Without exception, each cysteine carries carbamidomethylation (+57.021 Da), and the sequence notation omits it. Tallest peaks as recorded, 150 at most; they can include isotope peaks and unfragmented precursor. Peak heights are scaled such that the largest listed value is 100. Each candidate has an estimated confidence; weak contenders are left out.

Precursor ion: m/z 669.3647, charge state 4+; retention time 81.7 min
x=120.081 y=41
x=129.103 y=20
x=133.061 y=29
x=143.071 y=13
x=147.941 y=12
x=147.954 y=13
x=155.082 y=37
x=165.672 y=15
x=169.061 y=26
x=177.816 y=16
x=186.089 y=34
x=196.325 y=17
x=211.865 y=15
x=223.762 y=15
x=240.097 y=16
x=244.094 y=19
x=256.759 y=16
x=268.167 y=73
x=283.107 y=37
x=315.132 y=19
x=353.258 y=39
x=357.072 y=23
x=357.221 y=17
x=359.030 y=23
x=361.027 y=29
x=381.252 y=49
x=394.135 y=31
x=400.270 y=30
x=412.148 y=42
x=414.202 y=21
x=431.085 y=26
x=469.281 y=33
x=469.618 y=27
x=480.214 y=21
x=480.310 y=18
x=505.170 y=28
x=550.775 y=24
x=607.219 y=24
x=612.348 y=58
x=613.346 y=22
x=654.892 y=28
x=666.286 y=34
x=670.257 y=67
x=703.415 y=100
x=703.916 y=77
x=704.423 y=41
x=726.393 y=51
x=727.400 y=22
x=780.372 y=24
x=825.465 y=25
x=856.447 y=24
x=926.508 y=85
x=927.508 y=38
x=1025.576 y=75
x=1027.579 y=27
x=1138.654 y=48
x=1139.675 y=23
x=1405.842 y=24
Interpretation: ANEVKEGLEEAVPGIIVTVNPDKPR, secure, 99%
Monoisotopic mass: 2673.4337 Da; Error: -1.5 ppm; Share of listed intensity explained: 57%; Bonds covered: 12 of 24; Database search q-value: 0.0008; Order not shown by the fragments: A1-N2, K5-V12, G14-I15, P21-D22, K23-R25
Peak labels: y3 (400.270), y5 (612.348), y6 (726.393), y7 (825.465), y8 (926.508), y9 (1025.576), y10 (1138.654), y12^2 (654.892), y13 (1405.842), y13^2 (703.415), y13^3 (469.281), b2 (186.089), b3 (315.132), b4 (414.202), b2-NH3 (169.061), int PG (155.082), int NE (244.094), int AVP (268.167), int PGII (381.252), y13^3 M+1 (469.618), y5 M+1 (613.346), y13^2 M+1 (703.916), y13^2 M+2 (704.423), y6 M+1 (727.400), y8 M+1 (927.508)

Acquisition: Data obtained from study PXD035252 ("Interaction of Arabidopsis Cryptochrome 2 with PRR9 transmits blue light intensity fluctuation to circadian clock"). Material from Arabidopsis thaliana was analysed. The study asks how blue light intensity reaches the Arabidopsis circadian clock, showing that CRY2 binds the clock protein PRR9 and limits its phosphorylation. Immunoprecipitation-mass spectrometry of PRR9-GFP from blue-light-exposed transgenic seedlings, in biological replicates, was used to map in vivo PRR9 phosphorylation sites. Sample details: genotype: PRR9:PRR9-GFP transgenic; material: seedlings; treatment: blue light 40 µmol m-2 s-1; time: 5 h blue light from ZT0 (ZT5); medium: MS medium with 3% sucrose; extract: GFP-Trap immunoprecipitation of PRR9-GFP, on-bead trypsin digest. Protease: trypsin. Acquired on Orbitrap Fusion Lumos with HCD.